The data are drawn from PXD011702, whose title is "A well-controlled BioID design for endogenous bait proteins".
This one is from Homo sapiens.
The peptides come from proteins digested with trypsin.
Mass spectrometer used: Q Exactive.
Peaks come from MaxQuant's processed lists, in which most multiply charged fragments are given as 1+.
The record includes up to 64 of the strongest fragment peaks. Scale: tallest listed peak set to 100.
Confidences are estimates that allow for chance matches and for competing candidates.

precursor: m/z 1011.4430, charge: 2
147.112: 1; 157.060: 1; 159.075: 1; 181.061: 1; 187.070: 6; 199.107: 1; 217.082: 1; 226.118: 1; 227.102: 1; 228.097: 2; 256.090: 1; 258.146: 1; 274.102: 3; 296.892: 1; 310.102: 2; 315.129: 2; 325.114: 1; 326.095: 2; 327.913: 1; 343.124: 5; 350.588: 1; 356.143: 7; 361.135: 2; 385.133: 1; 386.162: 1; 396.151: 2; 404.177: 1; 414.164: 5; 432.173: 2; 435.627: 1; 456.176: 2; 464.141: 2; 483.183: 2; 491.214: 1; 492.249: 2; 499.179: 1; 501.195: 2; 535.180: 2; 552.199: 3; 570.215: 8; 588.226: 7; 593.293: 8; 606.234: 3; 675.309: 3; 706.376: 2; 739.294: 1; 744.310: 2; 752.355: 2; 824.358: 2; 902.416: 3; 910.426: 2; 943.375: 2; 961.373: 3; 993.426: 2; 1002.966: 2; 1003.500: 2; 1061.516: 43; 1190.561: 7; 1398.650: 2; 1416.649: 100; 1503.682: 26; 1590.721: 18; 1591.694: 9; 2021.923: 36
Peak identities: 147.11 is y1, 159.08 is a2, 187.07 is b2, 199.11 is internal PE-CO, 217.08 is internal ES, 227.10 is internal PE, 256.09 is b3-H2O, 258.15 is y2-H2O, 274.10 is b3, 343.12 is b4-H2O, 356.14 is internal PEE, 361.14 is b4, 404.18 is a5, 414.16 is b5-H2O, 432.17 is b5, 492.25 is y4, 501.20 is b6-H2O, 588.23 is b7-H2O, 593.29 is y5, 606.23 is b7, 706.38 is y6, 752.36 is y13^2, 943.38 is b10-H2O, 961.37 is b10, 1061.52 is y9, 1190.56 is y10, 1398.65 is y12-H2O, 1416.65 is y12, 1503.68 is y13, 1590.72 is y14
Best match: GESSASSPEEPEEITCLEK (almost certain, 99%)
Modifications: none; Elemental formula: C82H132N20O37S; Calculated monoisotopic mass: 2020.8783 Da; Mass error: -3.4 ppm; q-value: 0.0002; Source protein: A-kinase anchor protein 12 (AKAP12, Q02952); Residues: 563-581; Measured neutral mass: 2020.871 Da